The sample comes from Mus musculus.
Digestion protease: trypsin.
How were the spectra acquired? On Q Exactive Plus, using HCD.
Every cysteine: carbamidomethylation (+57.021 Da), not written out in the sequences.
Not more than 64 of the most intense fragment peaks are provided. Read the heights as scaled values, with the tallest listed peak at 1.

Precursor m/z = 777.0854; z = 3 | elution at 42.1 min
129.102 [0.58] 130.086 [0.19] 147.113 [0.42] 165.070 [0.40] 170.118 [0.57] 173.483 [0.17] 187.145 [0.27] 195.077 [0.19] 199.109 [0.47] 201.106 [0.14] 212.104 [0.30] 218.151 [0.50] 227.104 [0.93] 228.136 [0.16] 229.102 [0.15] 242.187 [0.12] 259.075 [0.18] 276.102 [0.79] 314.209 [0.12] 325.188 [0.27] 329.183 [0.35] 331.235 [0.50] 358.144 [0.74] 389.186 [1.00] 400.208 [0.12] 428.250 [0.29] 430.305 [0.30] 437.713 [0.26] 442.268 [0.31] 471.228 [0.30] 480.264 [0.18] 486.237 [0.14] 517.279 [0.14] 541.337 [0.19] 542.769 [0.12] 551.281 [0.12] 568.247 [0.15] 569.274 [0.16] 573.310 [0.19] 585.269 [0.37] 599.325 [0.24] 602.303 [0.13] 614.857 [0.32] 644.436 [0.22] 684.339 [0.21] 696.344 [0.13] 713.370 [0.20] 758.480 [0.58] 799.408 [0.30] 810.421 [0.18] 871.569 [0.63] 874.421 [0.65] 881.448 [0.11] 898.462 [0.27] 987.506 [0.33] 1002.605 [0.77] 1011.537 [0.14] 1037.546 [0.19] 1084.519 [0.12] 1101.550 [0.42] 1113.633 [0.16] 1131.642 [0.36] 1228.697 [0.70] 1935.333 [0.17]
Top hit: M[+15.9949]QLKPMEINPEMLNK[+86.0368]VLAK
Chance of being right: 0.90
Other possibilities: none close
PTMs: oxidation on M1 and hydroxyisobutyrylation on K15
Formula: C102H177N25O30S3
Precursor mass error: +3.8 ppm
Intensity explained: 83%
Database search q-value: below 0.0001
Protein: Ubiquitin carboxyl-terminal hydrolase isozyme L1 (Uchl1, Q9R0P9)
Organism: Mus musculus
Neutral mass: 2328.234 Da
What each peak is: 147.113 y1 | 218.151 y2 | 331.235 y3 | 430.305 y4 | 644.436 y5 | 758.480 y6 | 871.569 y7 | 1002.605 y8 | 1131.642 y9 | 1228.697 y10 | 614.857 y10++ | 276.102 b2 | 389.186 b3 | 517.279 b4 | 874.421 b7 | 437.713 b7++ | 987.506 b8 | 1101.550 b9 | 551.281 b9++ | 129.102 y1-H2O | 130.086 y1-NH3 | 314.209 y3-NH3 | 1113.633 y9-H2O | 898.462 y15-NH3++ | 212.104 b2-CH4SO | 259.075 b2-NH3 | 325.188 b3-CH4SO | 810.421 b7-CH4SO | 1037.546 b9-CH4SO | 1084.519 b9-NH3 | 542.769 b9-NH3++ | 199.109 int. PE-CO | 201.106 int. PM-CO | 227.104 int. PE | 228.136 int. IN | 229.102 int. PM | 242.187 int. LK | 329.183 int. NK[+86.0368] | 358.144 int. PME | 428.250 int. NK[+86.0368]V | 442.268 int. LNK[+86.0368] | 471.228 int. PMEI | 486.237 int. KPME | 541.337 int. LNK[+86.0368]V | 573.310 int. MLNK[+86.0368] | 585.269 int. PMEIN | 799.408 int. PEMLNK[+86.0368]